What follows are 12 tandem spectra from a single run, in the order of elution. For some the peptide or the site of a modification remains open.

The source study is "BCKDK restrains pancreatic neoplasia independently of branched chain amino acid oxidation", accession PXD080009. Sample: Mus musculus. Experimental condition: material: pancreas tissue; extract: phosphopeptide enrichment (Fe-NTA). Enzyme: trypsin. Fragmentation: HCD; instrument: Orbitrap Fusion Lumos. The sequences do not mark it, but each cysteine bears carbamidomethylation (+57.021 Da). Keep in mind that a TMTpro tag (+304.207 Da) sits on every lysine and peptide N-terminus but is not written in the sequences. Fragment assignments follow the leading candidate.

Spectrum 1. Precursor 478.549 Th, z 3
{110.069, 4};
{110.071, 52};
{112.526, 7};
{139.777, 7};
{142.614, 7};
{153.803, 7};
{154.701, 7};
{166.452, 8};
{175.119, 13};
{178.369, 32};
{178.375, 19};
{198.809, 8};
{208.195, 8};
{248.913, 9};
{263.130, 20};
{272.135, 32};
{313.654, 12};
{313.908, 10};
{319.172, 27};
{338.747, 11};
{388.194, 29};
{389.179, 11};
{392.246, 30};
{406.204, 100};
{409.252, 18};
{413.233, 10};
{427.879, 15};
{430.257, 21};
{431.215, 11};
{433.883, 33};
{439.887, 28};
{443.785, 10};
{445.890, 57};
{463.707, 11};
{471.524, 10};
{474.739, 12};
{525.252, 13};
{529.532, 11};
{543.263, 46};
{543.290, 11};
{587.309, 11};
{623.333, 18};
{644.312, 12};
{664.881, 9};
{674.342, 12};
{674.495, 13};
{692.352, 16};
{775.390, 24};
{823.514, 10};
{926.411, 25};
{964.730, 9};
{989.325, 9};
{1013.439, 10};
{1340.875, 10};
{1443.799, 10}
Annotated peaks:
* 175.119 = y(1)+ +R
* 319.172 = y(3)+ +GS
* 406.204 = y(4)+ +S
* 543.263 = y(5)+ +H
* 272.135 = y(5)++
* 644.312 = y(6)+ +T
* 392.246 = b(1)+ +S
* 623.333 = b(4)+ +SSG
* 388.194 = y(4)-H2O+
* 389.179 = y(4)-NH3+
* 525.252 = y(5)-H2O+
* 263.130 = y(5)-H2O++
* 313.654 = y(6)-H2O++
* 692.352 = b(5)-H3PO4+
* 445.890 = parent-H3PO4+++
* 110.071 = immonium H
Assignment: SSSGS(ph)THSGSR
Assignment confidence: 80%
Close rivals: SS(ph)SGSTHSGSR (10%); SSS(ph)GSTHSGSR (10%)
From protein: Zinc finger Ran-binding domain-containing protein 2 (Zranb2, Q9R020)

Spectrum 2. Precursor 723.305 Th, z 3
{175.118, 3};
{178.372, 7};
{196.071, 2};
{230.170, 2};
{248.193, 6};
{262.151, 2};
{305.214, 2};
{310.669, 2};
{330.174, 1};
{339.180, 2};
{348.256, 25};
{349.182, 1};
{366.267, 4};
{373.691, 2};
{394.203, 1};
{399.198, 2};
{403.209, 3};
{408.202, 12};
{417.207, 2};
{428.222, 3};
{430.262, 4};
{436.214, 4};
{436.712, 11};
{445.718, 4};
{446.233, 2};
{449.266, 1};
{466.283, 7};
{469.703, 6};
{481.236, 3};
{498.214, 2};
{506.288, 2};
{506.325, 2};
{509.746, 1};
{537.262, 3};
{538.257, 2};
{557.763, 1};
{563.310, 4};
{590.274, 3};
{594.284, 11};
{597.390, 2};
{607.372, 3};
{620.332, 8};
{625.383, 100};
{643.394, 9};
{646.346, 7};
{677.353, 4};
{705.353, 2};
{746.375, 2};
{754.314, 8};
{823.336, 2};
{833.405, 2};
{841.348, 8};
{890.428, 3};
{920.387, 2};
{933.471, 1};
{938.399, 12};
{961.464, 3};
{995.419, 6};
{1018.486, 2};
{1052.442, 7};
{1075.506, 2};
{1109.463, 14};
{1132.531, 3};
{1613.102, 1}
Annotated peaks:
* 175.118 = y(1)+ +R
* 262.151 = y(2)+ +S
* 349.182 = y(3)+ +S
* 436.214 = y(4)+ +S
* 537.262 = y(5)+ +T
* 594.284 = y(6)+ +G
* 754.314 = y(7)+ +C
* 841.348 = y(8)+ +S
* 938.399 = y(9)+ +P
* 469.703 = y(9)++
* 995.419 = y(10)+ +G
* 498.214 = y(10)++
* 1052.442 = y(11)+ +G
* 1109.463 = y(12)+ +G
* 449.266 = b(2)+ +SG
* 506.288 = b(3)+ +G
* 563.310 = b(4)+ +G
* 620.332 = b(5)+ +G
* 677.353 = b(6)+ +G
* 823.336 = y(8)-H2O+
* 920.387 = y(9)-H2O+
* 746.375 = b(7)-H3PO4+
* 833.405 = b(8)-H3PO4+
* 890.428 = b(9)-H3PO4+
* 961.464 = b(10)-H3PO4+
* 1018.486 = b(11)-H3PO4+
* 1075.506 = b(12)-H3PO4+
* 1132.531 = b(13)-H3PO4+
* 305.214 = intact tag
Assignment: SGGGGGS(ph)SGAGGGPSCGTSSSR
Assignment confidence: 90%
Close rivals: SGGGGGSS(ph)GAGGGPSCGTSSSR (5%)
Molecular formula: C72[13C]7H132N27[15N]2O38PS | Explained intensity: 35% | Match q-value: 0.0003 | From protein: Signal peptidase complex subunit 2 (Spcs2, Q9CYN2)

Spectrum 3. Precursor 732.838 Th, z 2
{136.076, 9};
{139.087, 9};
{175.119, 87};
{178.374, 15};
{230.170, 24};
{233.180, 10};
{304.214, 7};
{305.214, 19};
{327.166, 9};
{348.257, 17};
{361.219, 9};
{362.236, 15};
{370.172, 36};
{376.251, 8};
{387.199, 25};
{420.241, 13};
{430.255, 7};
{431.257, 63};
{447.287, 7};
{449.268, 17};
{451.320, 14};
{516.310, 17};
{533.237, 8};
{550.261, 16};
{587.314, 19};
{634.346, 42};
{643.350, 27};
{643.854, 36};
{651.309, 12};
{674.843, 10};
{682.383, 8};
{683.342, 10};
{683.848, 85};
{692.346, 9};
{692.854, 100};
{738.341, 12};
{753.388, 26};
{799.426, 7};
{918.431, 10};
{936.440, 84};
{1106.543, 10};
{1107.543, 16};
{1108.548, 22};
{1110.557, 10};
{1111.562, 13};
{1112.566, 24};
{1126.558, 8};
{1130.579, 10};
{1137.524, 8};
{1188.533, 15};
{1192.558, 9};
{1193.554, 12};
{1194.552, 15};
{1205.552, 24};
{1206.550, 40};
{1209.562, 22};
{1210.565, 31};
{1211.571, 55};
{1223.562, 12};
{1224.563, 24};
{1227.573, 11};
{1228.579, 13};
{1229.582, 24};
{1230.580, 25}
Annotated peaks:
* 175.119 = y(1)+ +R
* 387.199 = y(3)+ +PD
* 550.261 = y(4)+ +Y
* 651.309 = y(5)+ +T
* 738.341 = y(6)+ +S
* 936.440 = y(8)+ +PT
* 362.236 = b(1)+ +G
* 370.172 = y(3)-NH3+
* 533.237 = y(4)-NH3+
* 918.431 = y(8)-H2O+
* 431.257 = b(2)-H3PO4+
* 683.848 = parent-H3PO4++
* 136.076 = immonium Y
* 305.214 = intact tag
Assignment: GS(ph)PTSTYPDR
Assignment confidence: 98%
Close rivals: none in contention
Molecular formula: C53[13C]7H95N14[15N]2O24P | Explained intensity: 34% | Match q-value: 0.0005 | From protein: Protein FAM83H (Fam83h, Q148V8)

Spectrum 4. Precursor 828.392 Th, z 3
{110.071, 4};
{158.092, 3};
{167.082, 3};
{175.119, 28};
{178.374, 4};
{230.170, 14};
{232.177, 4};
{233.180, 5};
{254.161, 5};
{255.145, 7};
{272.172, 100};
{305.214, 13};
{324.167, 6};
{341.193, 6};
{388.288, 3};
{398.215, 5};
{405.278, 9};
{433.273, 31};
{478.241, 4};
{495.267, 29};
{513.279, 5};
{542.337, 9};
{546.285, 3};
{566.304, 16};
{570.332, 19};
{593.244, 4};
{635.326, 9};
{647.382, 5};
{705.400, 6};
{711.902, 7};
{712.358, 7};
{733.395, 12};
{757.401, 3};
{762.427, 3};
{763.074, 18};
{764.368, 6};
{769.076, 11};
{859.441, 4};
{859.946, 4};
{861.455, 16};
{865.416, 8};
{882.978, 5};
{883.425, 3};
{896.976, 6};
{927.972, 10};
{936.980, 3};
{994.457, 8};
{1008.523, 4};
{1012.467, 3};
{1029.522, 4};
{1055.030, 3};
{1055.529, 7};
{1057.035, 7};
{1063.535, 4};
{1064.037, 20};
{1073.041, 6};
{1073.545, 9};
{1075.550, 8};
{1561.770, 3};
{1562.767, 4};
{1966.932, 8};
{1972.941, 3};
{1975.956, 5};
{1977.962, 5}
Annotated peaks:
* 175.119 = y(1)+ +R
* 272.172 = y(2)+ +P
* 593.244 = y(5)+ +PGS(ph)
* 433.273 = b(1)+ +Q
* 570.332 = b(2)+ +H
* 733.395 = b(3)+ +Y
* 861.455 = b(4)+ +Q
* 647.382 = b(5)++ +K
* 711.902 = b(6)++ +E
* 762.427 = b(7)++ +T
* 158.092 = y(1)-NH3+
* 254.161 = y(2)-H2O+
* 255.145 = y(2)-NH3+
* 341.193 = y(3)-H3PO4+
* 398.215 = y(4)-H3PO4+
* 495.267 = y(5)-H3PO4+
* 566.304 = y(6)-H3PO4+
* 896.976 = b(10)-H3PO4++
* 405.278 = a(1)+
* 542.337 = a(2)+
* 705.400 = a(3)+
* 110.071 = immonium H
* 305.214 = intact tag
Assignment: QHYQKETES(ph)APGS(ph)PR
Assignment confidence: 95%
Close rivals: none in contention
Molecular formula: C88[13C]14H163N25[15N]4O38P2 | Explained intensity: 58% | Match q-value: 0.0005 | From protein: La-related protein 1 (Larp1, Q6ZQ58)

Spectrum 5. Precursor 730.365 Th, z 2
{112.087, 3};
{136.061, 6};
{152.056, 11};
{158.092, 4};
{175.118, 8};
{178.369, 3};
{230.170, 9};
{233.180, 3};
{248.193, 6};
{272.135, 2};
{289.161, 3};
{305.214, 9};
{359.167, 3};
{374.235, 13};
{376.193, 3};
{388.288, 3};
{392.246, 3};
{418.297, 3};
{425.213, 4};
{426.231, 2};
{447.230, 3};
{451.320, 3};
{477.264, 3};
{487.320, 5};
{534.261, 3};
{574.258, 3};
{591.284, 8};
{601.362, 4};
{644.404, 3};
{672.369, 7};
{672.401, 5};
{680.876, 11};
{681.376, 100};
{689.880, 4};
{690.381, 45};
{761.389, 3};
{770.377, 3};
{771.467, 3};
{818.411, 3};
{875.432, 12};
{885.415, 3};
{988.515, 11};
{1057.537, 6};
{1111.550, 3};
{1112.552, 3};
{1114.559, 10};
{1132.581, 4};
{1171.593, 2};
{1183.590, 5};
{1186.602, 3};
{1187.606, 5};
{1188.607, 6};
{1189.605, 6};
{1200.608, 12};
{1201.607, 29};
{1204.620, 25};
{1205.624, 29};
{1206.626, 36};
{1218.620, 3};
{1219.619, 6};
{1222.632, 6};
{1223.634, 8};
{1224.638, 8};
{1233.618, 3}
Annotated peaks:
* 175.118 = y(1)+ +R
* 289.161 = y(3)+ +GG
* 376.193 = y(4)+ +S
* 447.230 = y(5)+ +A
* 534.261 = y(6)+ +S
* 591.284 = y(7)+ +G
* 761.389 = y(9)+ +AV
* 818.411 = y(10)+ +G
* 875.432 = y(11)+ +G
* 988.515 = y(12)+ +L
* 770.377 = b(5)+
* 158.092 = y(1)-NH3+
* 272.135 = y(3)-NH3+
* 359.167 = y(4)-NH3+
* 574.258 = y(7)-NH3+
* 487.320 = b(2)-H3PO4+
* 601.362 = b(4)-H3PO4+
* 672.401 = b(5)-H3PO4+
* 771.467 = b(6)-H3PO4+
* 681.376 = parent-H3PO4++
* 112.087 = immonium R-NH3
* 305.214 = intact tag
Assignment: S(ph)LGGAVGSASGGR
Assignment confidence: 99%
Close rivals: none in contention
Molecular formula: C50[13C]7H100N17[15N]2O23P | Explained intensity: 36% | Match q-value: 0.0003 | From protein: E3 ubiquitin-protein ligase ZNRF2 (Znrf2, Q71FD5)

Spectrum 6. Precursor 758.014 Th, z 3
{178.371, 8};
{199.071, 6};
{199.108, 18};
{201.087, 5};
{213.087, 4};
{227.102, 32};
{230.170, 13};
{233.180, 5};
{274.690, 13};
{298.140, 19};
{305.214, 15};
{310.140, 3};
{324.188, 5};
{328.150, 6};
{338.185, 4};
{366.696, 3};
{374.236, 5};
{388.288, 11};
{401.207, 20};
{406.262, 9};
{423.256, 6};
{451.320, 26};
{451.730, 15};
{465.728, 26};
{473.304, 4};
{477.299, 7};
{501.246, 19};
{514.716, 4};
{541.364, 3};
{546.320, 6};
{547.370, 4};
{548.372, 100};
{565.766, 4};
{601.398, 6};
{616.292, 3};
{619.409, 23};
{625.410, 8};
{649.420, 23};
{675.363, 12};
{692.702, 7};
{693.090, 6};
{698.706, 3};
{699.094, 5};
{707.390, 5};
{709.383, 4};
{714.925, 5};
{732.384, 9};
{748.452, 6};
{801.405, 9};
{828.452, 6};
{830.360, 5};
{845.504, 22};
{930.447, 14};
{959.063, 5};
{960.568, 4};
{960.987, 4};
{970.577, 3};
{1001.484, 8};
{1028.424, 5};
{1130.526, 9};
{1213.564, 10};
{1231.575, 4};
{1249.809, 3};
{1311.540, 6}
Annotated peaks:
* 451.320 = y(1)+ +K
* 548.372 = y(2)+ +P
* 274.690 = y(2)++
* 619.409 = y(3)+ +A
* 748.452 = y(4)+ +E
* 845.504 = y(5)+ +P
* 423.256 = y(5)++
* 406.262 = b(1)+ +T
* 477.299 = b(2)+ +A
* 830.360 = b(5)+ +S(ph)EG
* 601.398 = y(3)-H2O+
* 546.320 = b(3)-H3PO4+
* 675.363 = b(4)-H3PO4+
* 732.384 = b(5)-H3PO4+
* 1028.424 = b(7)-H3PO4+
* 298.140 = PEA internal
* 310.140 = ETP-H2O internal
* 328.150 = ETP internal
* 305.214 = intact tag
Assignment: TAS(ph)EGS(ph)EAETPEAPK
Assignment confidence: 90%
Close rivals: TAS(ph)EGSEAET(ph)PEAPK (10%)
Molecular formula: C77[13C]14H150N18[15N]4O40P2 | Explained intensity: 44% | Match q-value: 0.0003 | From protein: La-related protein 7 (Larp7, Q05CL8)

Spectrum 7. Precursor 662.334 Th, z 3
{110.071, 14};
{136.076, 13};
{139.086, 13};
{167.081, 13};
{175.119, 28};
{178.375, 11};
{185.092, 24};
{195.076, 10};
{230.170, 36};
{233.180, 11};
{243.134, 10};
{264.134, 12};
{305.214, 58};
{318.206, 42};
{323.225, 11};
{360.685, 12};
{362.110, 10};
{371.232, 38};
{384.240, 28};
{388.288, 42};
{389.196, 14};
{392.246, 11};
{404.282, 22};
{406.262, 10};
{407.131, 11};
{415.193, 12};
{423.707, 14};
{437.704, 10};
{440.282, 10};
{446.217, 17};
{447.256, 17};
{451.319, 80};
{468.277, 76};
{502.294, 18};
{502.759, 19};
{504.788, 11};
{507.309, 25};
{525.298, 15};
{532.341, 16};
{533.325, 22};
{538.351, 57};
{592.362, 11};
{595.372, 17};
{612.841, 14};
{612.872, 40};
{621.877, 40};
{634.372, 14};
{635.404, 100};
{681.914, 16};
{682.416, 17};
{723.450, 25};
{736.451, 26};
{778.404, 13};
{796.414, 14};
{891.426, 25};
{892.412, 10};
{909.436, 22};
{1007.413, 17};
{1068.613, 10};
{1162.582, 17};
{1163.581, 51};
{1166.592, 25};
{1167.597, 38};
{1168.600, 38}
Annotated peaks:
* 451.319 = y(1)+ +K
* 538.351 = y(2)+ +S
* 635.404 = y(3)+ +P
* 318.206 = y(3)++
* 736.451 = y(4)+ +T
* 468.277 = b(1)+ +Y
* 1007.413 = b(6)+
* 909.436 = b(6)-H3PO4+
* 440.282 = a(1)+
* 136.076 = immonium Y
* 305.214 = intact tag
Assignment: YSS(ph)NGNLETPSK
Assignment confidence: 65%
Close rivals: YS(ph)SNGNLETPSK (30%)
From protein: Occludin (Ocln, Q61146)

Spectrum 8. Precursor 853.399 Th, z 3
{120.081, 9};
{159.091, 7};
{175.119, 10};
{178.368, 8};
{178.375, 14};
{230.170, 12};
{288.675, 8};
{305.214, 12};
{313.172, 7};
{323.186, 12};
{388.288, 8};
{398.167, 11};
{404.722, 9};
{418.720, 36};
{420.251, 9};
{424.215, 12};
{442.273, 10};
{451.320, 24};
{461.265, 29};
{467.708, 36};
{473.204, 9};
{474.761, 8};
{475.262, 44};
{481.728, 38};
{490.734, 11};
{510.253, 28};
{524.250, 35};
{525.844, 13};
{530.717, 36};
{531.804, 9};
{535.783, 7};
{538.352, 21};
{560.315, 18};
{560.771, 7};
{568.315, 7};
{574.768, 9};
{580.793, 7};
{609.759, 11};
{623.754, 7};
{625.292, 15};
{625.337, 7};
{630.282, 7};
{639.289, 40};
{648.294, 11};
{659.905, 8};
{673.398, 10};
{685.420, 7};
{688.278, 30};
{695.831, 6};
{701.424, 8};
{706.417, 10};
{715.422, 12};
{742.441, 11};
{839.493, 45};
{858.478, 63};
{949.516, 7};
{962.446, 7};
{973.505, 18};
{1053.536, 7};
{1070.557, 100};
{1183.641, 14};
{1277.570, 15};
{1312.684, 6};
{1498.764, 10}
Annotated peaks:
* 175.119 = y(1)+ +R
* 560.315 = y(5)+
* 673.398 = y(6)+ +I
* 858.478 = y(8)+ +GQ
* 973.505 = y(9)+ +D
* 1070.557 = y(10)+ +P
* 535.783 = y(10)++
* 1183.641 = y(11)+ +I
* 1312.684 = y(12)+ +E
* 1498.764 = y(13)+ +W
* 288.675 = b(2)++ +RD
* 473.204 = b(5)++ +S(ph)SD
* 530.717 = b(6)++ +D
* 623.754 = b(7)++ +W
* 688.278 = b(8)++ +E
* 1053.536 = y(10)-NH3+
* 323.186 = b(3)-H3PO4++
* 424.215 = b(5)-H3PO4++
* 962.446 = b(6)-H3PO4+
* 481.728 = b(6)-H3PO4++
* 574.768 = b(7)-H3PO4++
* 1277.570 = b(8)-H3PO4+
* 639.289 = b(8)-H3PO4++
* 695.831 = b(9)-H3PO4++
* 398.167 = PDGQ internal
* 159.091 = immonium W
* 305.214 = intact tag
Assignment: RDS(ph)SDDWEIPDGQITVGQR
Assignment confidence: 90%
Close rivals: RDSS(ph)DDWEIPDGQITVGQR (10%)
Molecular formula: C98[13C]7H166N29[15N]2O41P | Explained intensity: 48% | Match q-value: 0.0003 | From protein: Serine/threonine-protein kinase B-raf (Braf, P28028)

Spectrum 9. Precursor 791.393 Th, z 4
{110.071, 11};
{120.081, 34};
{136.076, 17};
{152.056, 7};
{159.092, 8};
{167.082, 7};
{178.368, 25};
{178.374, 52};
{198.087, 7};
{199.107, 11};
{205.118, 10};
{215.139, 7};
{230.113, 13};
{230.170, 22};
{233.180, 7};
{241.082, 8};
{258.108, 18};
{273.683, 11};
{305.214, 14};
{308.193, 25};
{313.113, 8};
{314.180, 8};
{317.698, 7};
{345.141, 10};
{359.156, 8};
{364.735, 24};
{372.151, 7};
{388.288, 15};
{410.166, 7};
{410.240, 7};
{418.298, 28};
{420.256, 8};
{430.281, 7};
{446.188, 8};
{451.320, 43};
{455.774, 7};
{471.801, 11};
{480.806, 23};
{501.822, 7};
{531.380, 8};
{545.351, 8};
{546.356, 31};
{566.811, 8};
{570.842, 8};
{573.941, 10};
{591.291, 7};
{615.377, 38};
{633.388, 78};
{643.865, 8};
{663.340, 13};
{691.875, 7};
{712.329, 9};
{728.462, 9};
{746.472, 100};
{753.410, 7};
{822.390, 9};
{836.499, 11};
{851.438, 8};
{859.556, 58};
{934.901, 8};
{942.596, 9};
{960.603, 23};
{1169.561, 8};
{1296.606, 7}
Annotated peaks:
* 205.118 = y(2)+ +VS
* 418.298 = b(1)+ +L
* 546.356 = b(2)+ +Q
* 633.388 = b(3)+ +S
* 746.472 = b(4)+ +L
* 859.556 = b(5)+ +L
* 960.603 = b(6)+ +T
* 615.377 = b(3)-H2O+
* 728.462 = b(4)-H2O+
* 942.596 = b(6)-H2O+
* 359.156 = TQE internal
* 372.151 = QEN internal
* 305.214 = intact tag
Assignment: LQSLLTS(ph)QENSSTTSPARNSLTQEVS
Assignment confidence: 25%
Close rivals: LQSLLTSQENSSTTS(ph)PARNSLTQEVS (25%); LQSLLTSQENSSTTSPARNS(ph)LTQEVS (15%); LQSLLTSQENSSTTSPARNSLT(ph)QEVS (10%)

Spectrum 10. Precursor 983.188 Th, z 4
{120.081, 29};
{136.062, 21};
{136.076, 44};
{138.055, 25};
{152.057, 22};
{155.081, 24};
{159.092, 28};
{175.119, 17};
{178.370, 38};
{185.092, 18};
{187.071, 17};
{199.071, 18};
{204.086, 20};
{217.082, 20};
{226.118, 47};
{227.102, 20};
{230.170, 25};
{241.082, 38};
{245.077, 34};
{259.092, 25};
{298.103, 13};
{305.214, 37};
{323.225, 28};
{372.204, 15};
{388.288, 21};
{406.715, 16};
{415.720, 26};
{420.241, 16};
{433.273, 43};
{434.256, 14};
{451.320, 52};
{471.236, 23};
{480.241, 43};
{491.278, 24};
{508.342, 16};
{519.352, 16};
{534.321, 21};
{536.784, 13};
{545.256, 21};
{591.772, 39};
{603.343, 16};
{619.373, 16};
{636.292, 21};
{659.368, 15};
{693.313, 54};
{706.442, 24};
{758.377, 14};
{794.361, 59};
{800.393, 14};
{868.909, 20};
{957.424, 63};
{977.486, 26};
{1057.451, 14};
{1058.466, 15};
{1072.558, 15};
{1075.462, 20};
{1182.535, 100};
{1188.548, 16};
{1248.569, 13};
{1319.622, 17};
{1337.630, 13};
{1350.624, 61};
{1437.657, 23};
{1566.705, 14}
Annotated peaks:
* 175.119 = y(1)+ +R
* 636.292 = y(5)+
* 693.313 = y(6)+ +G
* 794.361 = y(7)+ +T
* 957.424 = y(8)+ +Y
* 1182.535 = y(10)+ +PQ
* 591.772 = y(10)++
* 1350.624 = y(12)+ +PA
* 1437.657 = y(13)+ +S
* 1566.705 = y(14)+ +E
* 433.273 = b(1)+ +Q
* 534.321 = b(2)+ +T
* 1075.462 = b(7)+
* 1188.548 = b(8)+ +L
* 603.343 = b(3)-H3PO4+
* 977.486 = b(7)-H3PO4+
* 1057.451 = b(7)-H2O+
* 1337.630 = b(10)-H3PO4+
* 155.081 = PG internal
* 185.092 = SP internal
* 199.071 = SE-H2O internal
* 217.082 = SE internal
* 226.118 = PQ internal
* 241.082 = EE-H2O internal
* 259.092 = EE internal
* 120.081 = immonium F
* 136.076 = immonium Y
* 305.214 = intact tag
Assignment: QTS(ph)TGSELCSPGPGSGSFLEESPAPQYTGPFCGR
Assignment confidence: 70%
Close rivals: QTST(ph)GSELCSPGPGSGSFLEESPAPQYTGPFCGR (10%)

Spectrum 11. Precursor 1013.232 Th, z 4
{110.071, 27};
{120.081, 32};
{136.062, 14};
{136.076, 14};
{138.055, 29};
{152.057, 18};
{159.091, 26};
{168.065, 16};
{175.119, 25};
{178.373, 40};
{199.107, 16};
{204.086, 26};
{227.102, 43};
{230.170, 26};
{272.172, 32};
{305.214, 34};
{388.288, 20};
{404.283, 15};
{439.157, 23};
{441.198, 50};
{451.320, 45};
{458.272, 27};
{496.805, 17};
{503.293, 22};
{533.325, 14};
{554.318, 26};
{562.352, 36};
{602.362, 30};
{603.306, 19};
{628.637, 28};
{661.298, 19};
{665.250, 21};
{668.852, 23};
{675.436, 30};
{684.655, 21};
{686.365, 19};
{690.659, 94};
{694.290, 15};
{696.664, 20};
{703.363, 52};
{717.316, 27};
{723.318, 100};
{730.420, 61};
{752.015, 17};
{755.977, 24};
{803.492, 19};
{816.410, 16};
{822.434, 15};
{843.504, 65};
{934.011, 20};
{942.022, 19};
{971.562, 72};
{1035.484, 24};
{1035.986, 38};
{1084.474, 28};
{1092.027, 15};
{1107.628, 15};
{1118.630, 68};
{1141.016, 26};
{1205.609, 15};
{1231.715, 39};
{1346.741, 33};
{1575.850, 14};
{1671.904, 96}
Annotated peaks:
* 175.119 = y(1)+ +R
* 503.293 = y(4)+ +NTL
* 602.362 = y(5)+ +V
* 730.420 = y(6)+ +Q
* 843.504 = y(7)+ +L
* 971.562 = y(8)+ +Q
* 1118.630 = y(9)+ +F
* 1231.715 = y(10)+ +L
* 1346.741 = y(11)+ +D
* 1671.904 = y(14)+ +PEV
* 1205.609 = b(5)+
* 603.306 = b(5)++
* 755.977 = b(15)+++
* 496.805 = b(4)-H3PO4++
* 1107.628 = b(5)-H3PO4+
* 554.318 = b(5)-H3PO4++
* 668.852 = b(8)-H3PO4++
* 1084.474 = b(15)-H3PO4++
* 1141.016 = b(16)-H3PO4++
* 439.157 = HDAD internal
* 441.198 = PEVD internal
* 665.250 = PEHDAD internal
* 110.071 = immonium H
* 120.081 = immonium F
* 305.214 = intact tag
Assignment: KAS(ph)DDGGDS(ph)PEHDADIPEVDLFQLQVNTLR
Assignment confidence: 90%
Close rivals: none in contention
Molecular formula: C155[13C]14H269N41[15N]4O65P2 | Explained intensity: 45% | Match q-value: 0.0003 | From protein: Histone deacetylase complex subunit SAP30L (Sap30l, Q5SQF8)

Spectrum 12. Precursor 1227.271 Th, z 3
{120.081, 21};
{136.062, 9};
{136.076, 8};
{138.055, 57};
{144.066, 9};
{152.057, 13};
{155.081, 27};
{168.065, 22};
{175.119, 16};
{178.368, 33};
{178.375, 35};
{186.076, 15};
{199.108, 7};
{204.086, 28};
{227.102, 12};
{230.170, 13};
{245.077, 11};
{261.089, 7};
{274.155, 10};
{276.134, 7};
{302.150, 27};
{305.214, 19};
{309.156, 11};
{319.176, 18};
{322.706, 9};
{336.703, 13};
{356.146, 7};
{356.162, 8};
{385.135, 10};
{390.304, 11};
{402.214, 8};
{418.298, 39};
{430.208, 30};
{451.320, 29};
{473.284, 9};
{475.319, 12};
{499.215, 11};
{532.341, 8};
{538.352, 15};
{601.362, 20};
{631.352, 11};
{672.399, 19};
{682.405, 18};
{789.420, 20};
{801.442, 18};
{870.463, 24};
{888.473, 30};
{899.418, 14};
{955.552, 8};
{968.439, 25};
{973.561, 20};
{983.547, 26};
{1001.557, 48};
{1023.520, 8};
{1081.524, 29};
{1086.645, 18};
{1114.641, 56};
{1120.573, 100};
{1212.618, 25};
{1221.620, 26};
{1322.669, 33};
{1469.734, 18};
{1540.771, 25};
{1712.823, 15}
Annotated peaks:
* 175.119 = y(1)+ +R
* 473.284 = y(4)+ +GLQ
* 631.352 = y(6)+ +GT
* 789.420 = y(8)+ +SA
* 1023.520 = y(10)+ +SF
* 1120.573 = y(11)+ +P
* 1221.620 = y(12)+ +T
* 1322.669 = y(13)+ +T
* 1469.734 = y(14)+ +F
* 1540.771 = y(15)+ +A
* 1712.823 = y(17)+ +GD
* 418.298 = b(1)+ +L
* 475.319 = b(2)+ +G
* 532.341 = b(3)+ +G
* 899.418 = b(6)+ +S(ph)AE
* 1212.618 = b(9)+ +SLI
* 601.362 = b(4)-H3PO4+
* 672.399 = b(5)-H3PO4+
* 801.442 = b(6)-H3PO4+
* 888.473 = b(7)-H3PO4+
* 968.439 = b(7)-H2O+
* 1001.557 = b(8)-H3PO4+
* 1081.524 = b(8)-H2O+
* 1114.641 = b(9)-H3PO4+
* 390.304 = a(1)+
* 155.081 = PG internal
* 199.108 = PT internal
* 276.134 = FQ internal
* 302.150 = PGF internal
* 430.208 = PGFQ internal
* 499.215 = PTQGD internal
* 120.081 = immonium F
* 305.214 = intact tag
Assignment: LGGS(ph)AESLIPGFQPTQGDAFTTPSFSAGTGLQR
Assignment confidence: 99%
Close rivals: none in contention
Molecular formula: C153[13C]7H249N40[15N]2O55P | Explained intensity: 60% | From protein: AP2 associated kinase 1 (Aak1, A0A571BDM4)